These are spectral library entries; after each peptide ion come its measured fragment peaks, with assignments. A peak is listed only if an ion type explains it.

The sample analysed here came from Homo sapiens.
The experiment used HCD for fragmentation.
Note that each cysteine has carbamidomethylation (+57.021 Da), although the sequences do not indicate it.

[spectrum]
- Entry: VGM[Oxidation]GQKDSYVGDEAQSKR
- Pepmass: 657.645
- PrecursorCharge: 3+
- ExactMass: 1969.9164
#M/Z,Intensity,Annotation
129.1016,7,a2
136.0751,24,immonium Y
157.0963,6,b2
175.1182,9,y1
303.2127,3,y2
304.1322,7,b3
350.6879,6,y6-H2O++
359.6938,5,y6++
390.2423,10,y3
410.1869,4,b8++
417.2020,6,y7++
445.7174,24,y8++
491.7151,7,b9++
495.2512,15,y9++
518.3022,9,y4
589.3400,23,y5
624.6221,8,y17+++
624.9556,12,y17+++ 13C
636.3145,10,prec-CH4SO+++
636.6457,22,prec-CH4SO+++ 13C
718.3781,17,y6
741.8559,5,y13++
742.3560,6,y13++ 13C
819.3643,16,b8
833.4097,15,y7
834.4013,22,y15++
872.4132,4,y8-H2O
873.4059,6,y8-NH3
890.4282,100,y8
904.4277,8,y17-CH4SO++
927.9095,4,y17-NH3++
936.4333,8,y17++
982.4254,38,b9
989.4977,18,y9
1081.4938,6,b10
Confidence: 99%